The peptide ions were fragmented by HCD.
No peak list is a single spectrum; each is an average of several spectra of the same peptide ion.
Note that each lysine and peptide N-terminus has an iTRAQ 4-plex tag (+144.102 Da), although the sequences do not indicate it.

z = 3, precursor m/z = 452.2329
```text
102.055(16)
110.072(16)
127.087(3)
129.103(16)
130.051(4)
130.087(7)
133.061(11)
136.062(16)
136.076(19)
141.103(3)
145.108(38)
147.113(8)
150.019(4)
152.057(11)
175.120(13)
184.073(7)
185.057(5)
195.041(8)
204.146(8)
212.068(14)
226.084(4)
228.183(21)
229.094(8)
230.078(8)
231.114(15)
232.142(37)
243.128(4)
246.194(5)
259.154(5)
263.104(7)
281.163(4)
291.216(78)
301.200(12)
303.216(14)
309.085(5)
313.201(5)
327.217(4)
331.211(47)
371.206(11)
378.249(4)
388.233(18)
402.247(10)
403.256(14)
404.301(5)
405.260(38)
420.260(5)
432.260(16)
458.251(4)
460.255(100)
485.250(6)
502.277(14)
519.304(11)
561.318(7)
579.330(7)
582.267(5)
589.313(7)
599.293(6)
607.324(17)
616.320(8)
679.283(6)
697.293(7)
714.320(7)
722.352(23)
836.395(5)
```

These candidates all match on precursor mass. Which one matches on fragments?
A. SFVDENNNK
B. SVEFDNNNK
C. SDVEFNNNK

B
b and y ion matches: 6 for A, 9 for B and 6 for C.

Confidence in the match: 99%
Fragment assignments: {"immonium E": 102.055, "cleaved tag": 145.108, "a1": 204.146, "int NN": 229.094, "int DN": 230.078, "b1": 232.142, "int FD": 263.104, "y1": 291.216, "a2": 303.216, "b2-18": 313.201, "b2": 331.211, "y2-17": 388.233, "y2": 405.260, "a3": 432.260, "b3": 460.255, "y3-17": 502.277, "y3": 519.304, "a4": 579.330, "b4-18": 589.313, "b4": 607.324, "y4-17": 616.320, "b5": 722.352, "b6": 836.395}